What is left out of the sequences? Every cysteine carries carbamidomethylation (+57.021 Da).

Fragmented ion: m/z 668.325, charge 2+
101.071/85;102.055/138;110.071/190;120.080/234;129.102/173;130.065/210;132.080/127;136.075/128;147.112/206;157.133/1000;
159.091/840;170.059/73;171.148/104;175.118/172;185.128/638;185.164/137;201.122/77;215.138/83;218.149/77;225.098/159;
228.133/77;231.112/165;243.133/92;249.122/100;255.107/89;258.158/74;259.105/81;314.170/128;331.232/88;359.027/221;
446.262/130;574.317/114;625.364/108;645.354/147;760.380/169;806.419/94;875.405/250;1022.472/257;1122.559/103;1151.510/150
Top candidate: ALEFDDAQDLAK
Reliability: high, 99%
Other candidates: none in contention
Calculated monoisotopic mass: 1334.6354 Da; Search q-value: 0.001; Residues the ladder does not order: A1-L2
Annotation:
101.071/85 = Imm-Q;102.055/138 = Imm-E;110.071/190 = unassigned;120.080/234 = Imm-F;129.102/173 = y1-H2O;130.065/210 = unassigned;132.080/127 = unassigned;136.075/128 = unassigned;147.112/206 = y1;157.133/1000 = a2;
159.091/840 = unassigned;170.059/73 = unassigned;171.148/104 = unassigned;175.118/172 = unassigned;185.128/638 = b2;185.164/137 = unassigned;201.122/77 = y2-NH3;215.138/83 = internal LE-CO;218.149/77 = y2;225.098/159 = unassigned;
228.133/77 = unassigned;231.112/165 = unassigned;243.133/92 = internal LE;249.122/100 = unassigned;255.107/89 = unassigned;258.158/74 = unassigned;259.105/81 = unassigned;314.170/128 = b3;331.232/88 = y3;359.027/221 = unassigned;
446.262/130 = y4;574.317/114 = y5;625.364/108 = unassigned;645.354/147 = y6;760.380/169 = y7;806.419/94 = unassigned;875.405/250 = y8;1022.472/257 = y9;1122.559/103 = unassigned;1151.510/150 = y10

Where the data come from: The protein sample was treated with trypsin for digestion. The spectra were recorded on Q Exactive HF-X.